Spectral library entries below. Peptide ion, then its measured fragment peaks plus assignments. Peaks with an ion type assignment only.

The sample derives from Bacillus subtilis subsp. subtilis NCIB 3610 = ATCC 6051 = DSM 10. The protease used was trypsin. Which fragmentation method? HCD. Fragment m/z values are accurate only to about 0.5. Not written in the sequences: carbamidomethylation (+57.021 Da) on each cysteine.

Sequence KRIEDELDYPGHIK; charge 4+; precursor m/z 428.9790
#1 mz[260.12]=210 y2
#2 mz[268.09]=138 b2-NH3
#3 mz[276.37]=679 y5++
#4 mz[357.90]=229 y9+++ or y6++
#5 mz[397.20]=158 y3
#6 mz[442.81]=193 b7++
#7 mz[454.20]=379 y4
#8 mz[455.21]=134 y4 isotope
#9 mz[491.69]=233 b8-NH3++ or b8-H2O++
#10 mz[500.48]=827 b8++
#11 mz[551.23]=999 y5
#12 mz[552.27]=280 y5 isotope
#13 mz[625.22]=174 b5-NH3
#14 mz[642.29]=202 b5
#15 mz[771.31]=225 b6
#16 mz[999.46]=157 b8
Reliability: 99%